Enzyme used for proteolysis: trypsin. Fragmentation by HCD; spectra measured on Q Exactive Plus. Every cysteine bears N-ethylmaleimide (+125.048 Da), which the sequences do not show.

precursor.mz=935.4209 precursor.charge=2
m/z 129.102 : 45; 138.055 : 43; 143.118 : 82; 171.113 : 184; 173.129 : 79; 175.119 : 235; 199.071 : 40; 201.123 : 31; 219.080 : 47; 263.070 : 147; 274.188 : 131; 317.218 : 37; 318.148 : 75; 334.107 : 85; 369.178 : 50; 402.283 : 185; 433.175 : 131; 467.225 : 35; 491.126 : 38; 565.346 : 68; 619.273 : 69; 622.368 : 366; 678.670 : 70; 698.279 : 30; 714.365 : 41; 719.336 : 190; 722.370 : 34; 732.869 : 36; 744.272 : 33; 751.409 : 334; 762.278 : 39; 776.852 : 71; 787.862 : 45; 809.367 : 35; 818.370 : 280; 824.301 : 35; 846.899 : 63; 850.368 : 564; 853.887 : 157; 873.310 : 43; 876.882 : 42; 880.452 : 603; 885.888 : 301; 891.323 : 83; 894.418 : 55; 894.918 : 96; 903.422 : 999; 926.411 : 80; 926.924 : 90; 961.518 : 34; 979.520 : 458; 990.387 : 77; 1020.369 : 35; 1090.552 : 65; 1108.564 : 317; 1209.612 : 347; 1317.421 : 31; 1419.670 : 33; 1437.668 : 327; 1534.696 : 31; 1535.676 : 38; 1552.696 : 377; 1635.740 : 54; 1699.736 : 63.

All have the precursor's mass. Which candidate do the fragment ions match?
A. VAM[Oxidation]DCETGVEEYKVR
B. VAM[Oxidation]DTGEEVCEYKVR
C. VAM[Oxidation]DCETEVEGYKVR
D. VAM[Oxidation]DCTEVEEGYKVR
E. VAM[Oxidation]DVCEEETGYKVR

Answer: D

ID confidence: confident
Interpreted peaks: 143.118 [a2]; 171.113 [b2]; 175.119 [y1]; 219.080 [int(AM[Oxidation])]; 263.070 [int(M[Oxidation]D)]; 274.188 [y2]; 318.148 [b3]; 334.107 [int(AM[Oxidation]D)]; 369.178 [b4-CH4SO]; 402.283 [y3]; 433.175 [b4]; 491.126 [int(M[Oxidation]DC)]; 565.346 [y4]; 622.368 [y5]; 698.279 [b6-CH4SO]; 719.336 [y11²⁺]; 744.272 [b6-H2O]; 751.409 [y6]; 762.278 [b6]; 776.852 [y12²⁺]; 818.370 [y13-CH4SO²⁺]; 850.368 [y13²⁺]; 853.887 [y14-CH4SO²⁺]; 873.310 [b7-H2O]; 876.882 [y14-H2O²⁺]; 880.452 [y7]; 885.888 [y14²⁺]; 891.323 [b7]; 903.422 [precursor-CH4SO²⁺]; 926.411 [precursor-H2O²⁺]; 961.518 [y8-H2O]; 979.520 [y8]; 990.387 [b8]; 1090.552 [y9-H2O]; 1108.564 [y9]; 1209.612 [y10]; 1419.670 [y11-H2O]; 1437.668 [y11]; 1534.696 [y12-H2O]; 1535.676 [y12-NH3]; 1552.696 [y12]; 1635.740 [y13-CH4SO]; 1699.736 [y13]